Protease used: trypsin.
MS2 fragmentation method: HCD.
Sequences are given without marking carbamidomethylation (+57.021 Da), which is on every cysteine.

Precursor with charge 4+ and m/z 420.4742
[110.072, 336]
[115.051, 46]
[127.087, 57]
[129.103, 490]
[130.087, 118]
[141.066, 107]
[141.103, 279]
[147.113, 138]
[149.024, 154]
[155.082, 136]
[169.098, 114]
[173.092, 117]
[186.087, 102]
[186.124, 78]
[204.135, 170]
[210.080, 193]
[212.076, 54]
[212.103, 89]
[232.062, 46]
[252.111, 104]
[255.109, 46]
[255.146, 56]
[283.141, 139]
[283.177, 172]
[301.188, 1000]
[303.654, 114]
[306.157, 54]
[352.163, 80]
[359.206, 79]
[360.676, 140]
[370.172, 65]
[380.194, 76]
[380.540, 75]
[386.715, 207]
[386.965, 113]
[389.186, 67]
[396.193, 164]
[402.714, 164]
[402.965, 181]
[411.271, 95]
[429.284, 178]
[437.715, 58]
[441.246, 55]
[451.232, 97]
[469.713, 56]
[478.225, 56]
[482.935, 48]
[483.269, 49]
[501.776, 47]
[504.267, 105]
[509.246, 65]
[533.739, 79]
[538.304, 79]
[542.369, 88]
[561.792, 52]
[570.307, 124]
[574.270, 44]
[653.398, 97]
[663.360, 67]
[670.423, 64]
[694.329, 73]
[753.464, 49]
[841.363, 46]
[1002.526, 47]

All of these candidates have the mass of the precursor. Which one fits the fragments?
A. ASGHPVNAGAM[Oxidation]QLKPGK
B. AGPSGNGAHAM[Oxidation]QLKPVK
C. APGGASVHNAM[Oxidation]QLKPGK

Select C (APGGASVHNAM[Oxidation]QLKPGK). Matching b and y ions: 7 for A, 2 for B and 14 for C.

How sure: 0.99
Annotated peaks:
m/z 110.072: immonium H
m/z 115.051: internal GG
m/z 127.087: internal PG-CO
m/z 129.103: y1-H2O
m/z 130.087: y1-NH3
m/z 141.103: a2
m/z 147.113: y1
m/z 155.082: internal PG
m/z 169.098: b2
m/z 186.087: internal NA
m/z 186.124: y2-H2O
m/z 204.135: y2
m/z 212.103: internal PGG
m/z 252.111: internal HN
m/z 255.146: a4
m/z 283.141: b4
m/z 283.177: y3-H2O
m/z 301.188: y3
m/z 370.172: internal PGGAS
m/z 380.540: y10^3
m/z 389.186: internal M[Oxidation]QL
m/z 396.193: b9^2
m/z 402.714: y16^4
m/z 402.965: y16^4 iso1
m/z 411.271: y4-H2O
m/z 429.284: y4
m/z 501.776: y9^2
m/z 504.267: y15^3
m/z 538.304: y10-CH4SO^2
m/z 542.369: y5
m/z 561.792: y10-NH3^2
m/z 570.307: y10^2
m/z 653.398: y6-NH3
m/z 663.360: y12^2
m/z 670.423: y6
m/z 753.464: y7-CH4SO